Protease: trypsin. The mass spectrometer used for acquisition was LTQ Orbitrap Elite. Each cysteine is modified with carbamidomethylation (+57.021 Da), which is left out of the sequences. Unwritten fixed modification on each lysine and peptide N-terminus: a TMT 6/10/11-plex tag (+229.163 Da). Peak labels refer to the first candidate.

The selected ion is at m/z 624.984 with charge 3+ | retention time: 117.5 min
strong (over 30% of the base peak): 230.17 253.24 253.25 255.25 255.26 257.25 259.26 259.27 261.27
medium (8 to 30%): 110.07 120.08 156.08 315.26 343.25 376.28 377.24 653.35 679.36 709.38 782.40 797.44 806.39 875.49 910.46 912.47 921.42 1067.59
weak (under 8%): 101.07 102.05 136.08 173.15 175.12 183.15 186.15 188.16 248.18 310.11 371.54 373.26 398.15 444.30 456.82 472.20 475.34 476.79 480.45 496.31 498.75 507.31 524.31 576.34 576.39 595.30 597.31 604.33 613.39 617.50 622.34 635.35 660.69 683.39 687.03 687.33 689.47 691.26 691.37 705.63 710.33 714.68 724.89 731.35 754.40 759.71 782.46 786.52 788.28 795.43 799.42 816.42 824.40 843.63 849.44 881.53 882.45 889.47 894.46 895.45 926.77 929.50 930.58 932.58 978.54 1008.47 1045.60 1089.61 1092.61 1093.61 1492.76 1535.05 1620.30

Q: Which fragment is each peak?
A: 101.07 -> imm Q, 102.05 -> imm E, 110.07 -> imm H, 120.08 -> imm F, 230.17 -> intact tag, 376.28 -> y1, 377.24 -> b1, 496.31 -> a2, 507.31 -> y2, 524.31 -> b2, 604.33 -> y3-H2O, 622.34 -> y3, 653.35 -> b3, 679.36 -> y4, 816.42 -> y5

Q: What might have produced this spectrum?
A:
1. FFEEQFHGDMK (99%)

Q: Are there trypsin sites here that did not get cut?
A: None were missed.

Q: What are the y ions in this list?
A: y1, y2, y3, y4 and y5.